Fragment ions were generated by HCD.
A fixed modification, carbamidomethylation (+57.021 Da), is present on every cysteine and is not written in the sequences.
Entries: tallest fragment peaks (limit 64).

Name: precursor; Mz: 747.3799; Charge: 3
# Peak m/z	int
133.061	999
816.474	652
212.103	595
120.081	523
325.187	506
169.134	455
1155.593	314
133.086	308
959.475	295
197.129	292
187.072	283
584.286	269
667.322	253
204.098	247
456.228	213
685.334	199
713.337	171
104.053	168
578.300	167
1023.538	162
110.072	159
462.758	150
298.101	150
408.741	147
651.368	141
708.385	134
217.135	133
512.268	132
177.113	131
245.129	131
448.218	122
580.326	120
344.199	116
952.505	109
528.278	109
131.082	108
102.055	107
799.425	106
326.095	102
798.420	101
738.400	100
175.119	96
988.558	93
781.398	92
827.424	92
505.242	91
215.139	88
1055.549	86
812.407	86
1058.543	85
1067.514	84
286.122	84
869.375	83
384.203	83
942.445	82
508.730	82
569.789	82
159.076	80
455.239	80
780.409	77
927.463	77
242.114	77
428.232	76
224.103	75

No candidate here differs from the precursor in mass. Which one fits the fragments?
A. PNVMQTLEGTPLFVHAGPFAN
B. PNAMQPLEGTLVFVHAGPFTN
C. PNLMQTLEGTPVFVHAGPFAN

Option C.

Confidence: almost certain
Labelled peaks:
mz,ion
133.061,y1
204.098,y2
448.218,y4
505.242,y5
713.337,y7
812.407,y8
959.475,y9
1058.543,y10
1155.593,y11
578.300,y11++
212.103,b2
325.187,b3
456.228,b4
584.286,b5
685.334,b6
798.420,b7
927.463,b8
187.072,y2-NH3
942.445,y9-NH3
569.789,y11-NH3++
667.322,b6-H2O
780.409,b7-H2O
781.398,b7-NH3
1067.514,b10-H2O
428.232,a4
131.082,internal GT-CO
159.076,internal GT
169.134,internal PV-CO
197.129,internal PV
215.139,internal TL
217.135,internal PF-CO
245.129,internal PF
344.199,internal PVF
384.203,internal FVH
455.239,internal FVHA
580.326,internal PVFVH
102.055,Imm-E
104.053,Imm-M
110.072,Imm-H
120.081,Imm-F